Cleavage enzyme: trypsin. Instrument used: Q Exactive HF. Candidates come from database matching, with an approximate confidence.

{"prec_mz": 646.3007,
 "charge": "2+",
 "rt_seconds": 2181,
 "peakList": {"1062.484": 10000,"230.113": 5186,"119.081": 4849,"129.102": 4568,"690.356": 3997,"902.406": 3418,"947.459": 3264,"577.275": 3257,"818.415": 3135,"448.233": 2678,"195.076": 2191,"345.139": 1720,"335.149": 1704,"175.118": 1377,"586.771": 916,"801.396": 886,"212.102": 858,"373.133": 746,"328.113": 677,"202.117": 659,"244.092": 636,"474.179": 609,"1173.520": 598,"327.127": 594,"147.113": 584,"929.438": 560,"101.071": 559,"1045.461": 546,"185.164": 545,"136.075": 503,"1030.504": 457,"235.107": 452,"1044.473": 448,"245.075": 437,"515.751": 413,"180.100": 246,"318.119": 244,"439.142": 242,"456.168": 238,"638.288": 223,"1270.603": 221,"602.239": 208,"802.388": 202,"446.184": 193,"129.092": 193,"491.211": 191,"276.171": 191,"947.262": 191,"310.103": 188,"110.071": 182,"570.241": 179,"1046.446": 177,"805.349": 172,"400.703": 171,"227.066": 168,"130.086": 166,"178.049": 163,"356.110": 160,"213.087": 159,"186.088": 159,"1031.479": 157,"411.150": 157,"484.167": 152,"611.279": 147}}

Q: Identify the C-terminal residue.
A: Arginine, R.

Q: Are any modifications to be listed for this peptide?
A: Yep: carbamidomethylation on C9.

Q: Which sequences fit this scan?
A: TQDEQLELC[+57.0215]R (firm)

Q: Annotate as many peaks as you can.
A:
- y8, 1062.484
- b2, 230.113
- y5, 690.356
- y7, 947.459
- y4, 577.275
- y6, 818.415
- y3, 448.233
- b3, 345.139
- y2, 335.149
- y1, 175.118
- y9-H2O++, 586.771
- y6-NH3, 801.396
- b2-H2O, 212.102
- int QDE, 373.133
- b3-NH3, 328.113
- a2, 202.117
- int QD, 244.092
- b4, 474.179
- y9-NH3, 1173.520
- b3-H2O, 327.127
- Q immonium, 101.071
- y8-NH3, 1045.461
- y8-H2O, 1044.473
- int DE, 245.075
- y2-NH3, 318.119
- b4-H2O, 456.168
- b5, 602.239
- a4, 446.184
- y6-H2O++, 400.703
- int DE-H2O, 227.066
- b2-NH3, 213.087

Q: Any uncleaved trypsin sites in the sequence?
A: No site was missed.

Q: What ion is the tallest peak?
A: The peak at m/z 1062.484 comes from y8, that is, the last 8 residues (DEQLELCR), charge 1+.